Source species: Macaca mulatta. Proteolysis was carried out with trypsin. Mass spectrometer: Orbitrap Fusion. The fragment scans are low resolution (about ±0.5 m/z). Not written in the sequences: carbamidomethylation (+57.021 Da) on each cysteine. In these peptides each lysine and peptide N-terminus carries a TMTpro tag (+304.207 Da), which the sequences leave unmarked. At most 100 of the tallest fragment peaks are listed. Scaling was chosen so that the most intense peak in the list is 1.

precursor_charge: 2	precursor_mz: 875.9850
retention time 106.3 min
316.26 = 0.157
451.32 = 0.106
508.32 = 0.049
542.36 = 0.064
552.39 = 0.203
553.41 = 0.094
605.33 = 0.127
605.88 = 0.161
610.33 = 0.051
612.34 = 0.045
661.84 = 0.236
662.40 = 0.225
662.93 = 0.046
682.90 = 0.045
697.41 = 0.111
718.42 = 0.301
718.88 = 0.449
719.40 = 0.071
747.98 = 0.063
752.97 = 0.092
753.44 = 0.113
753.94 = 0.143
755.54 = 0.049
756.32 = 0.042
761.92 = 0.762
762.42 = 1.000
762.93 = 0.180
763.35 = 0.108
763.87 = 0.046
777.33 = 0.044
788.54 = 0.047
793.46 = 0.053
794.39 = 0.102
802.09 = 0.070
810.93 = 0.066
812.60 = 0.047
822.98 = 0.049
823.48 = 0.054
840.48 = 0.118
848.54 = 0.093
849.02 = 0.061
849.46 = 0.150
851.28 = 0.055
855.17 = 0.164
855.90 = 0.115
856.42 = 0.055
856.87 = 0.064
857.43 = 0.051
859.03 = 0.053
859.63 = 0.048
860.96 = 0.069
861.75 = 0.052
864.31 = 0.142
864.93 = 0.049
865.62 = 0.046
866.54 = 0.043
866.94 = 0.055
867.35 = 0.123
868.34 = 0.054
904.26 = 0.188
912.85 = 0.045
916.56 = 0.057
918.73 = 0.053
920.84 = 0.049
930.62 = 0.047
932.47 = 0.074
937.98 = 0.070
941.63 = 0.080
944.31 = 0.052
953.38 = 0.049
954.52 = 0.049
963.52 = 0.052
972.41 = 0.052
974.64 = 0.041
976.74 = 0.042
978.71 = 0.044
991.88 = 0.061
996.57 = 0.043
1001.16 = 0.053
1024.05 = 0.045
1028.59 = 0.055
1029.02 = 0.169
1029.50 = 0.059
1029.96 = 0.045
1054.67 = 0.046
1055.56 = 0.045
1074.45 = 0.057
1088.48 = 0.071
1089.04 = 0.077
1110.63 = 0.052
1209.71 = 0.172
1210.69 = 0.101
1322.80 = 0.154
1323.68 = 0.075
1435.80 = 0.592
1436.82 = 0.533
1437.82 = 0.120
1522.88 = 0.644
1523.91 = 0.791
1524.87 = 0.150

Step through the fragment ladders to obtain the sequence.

Given a precursor m/z of 875.9850 and a charge of 2+, the neutral mass equals 1749.955 Da.

We read the y series from the C-terminus, starting from water plus a proton (19.018):
y(n) 316.26: +297.24 = maybe C(+57.02) + H; order not shown
y(n) 542.36: +226.10 = maybe E + P, or L/I + L/I; order not shown
y(n) 755.54: +213.18 = maybe G + R, or N + V; order not shown
y(n) 1054.67: +299.13 = maybe L/I + W; order not shown
Taking the last y ion from MH+ leaves 696.29 = residues left unassigned

b series | from N-terminus | start H+ (1.007):
b(n) 610.33: +609.32 = residues left unassigned
b(n) 697.41: +87.08 = S
b(n) 794.39: +96.98 = P
b(n) 996.57: +202.18 = maybe A + M, or D + S, or T + T; order not shown
b(n) 1110.63: +114.06 = N
b(n) 1209.71: +99.08 = V
b(n) 1322.80: +113.09 = L/I
b(n) 1435.80: +113.00 = L/I
b(n) 1522.88: +87.08 = S
Step from the final b ion to the whole peptide (MH+ - H2O): 210.07 = maybe L/I + P; order not shown

So far the sequence reads [609.32 Da]SP[202.18 Da]NVLLS[210.07 Da], with masses in place of the unread parts. Any L could be I.

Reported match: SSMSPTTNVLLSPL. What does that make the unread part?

609.32 Da is (+304.21)-SSM, whose residues add up to 609.312.
202.18 Da is TT, whose residues add up to 202.095.
210.07 Da is PL, whose residues add up to 210.137.
Peptide mass: 1749.951 Da (calculated).

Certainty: near certain, 99%
Fragment annotation: 1522.88 -> b12; 1435.80 -> b11; 1436.82 -> b11 iso1; 1209.71 -> b9; 316.26 -> y3; 1322.80 -> b10; 697.41 -> b4; 451.32 -> a2; 794.39 -> b5; 1210.69 -> b9 iso1; 1323.68 -> b10 iso1; 542.36 -> y5; 1110.63 -> b8; 610.33 -> b3; 755.54 -> y7; 1054.67 -> y10; 996.57 -> b7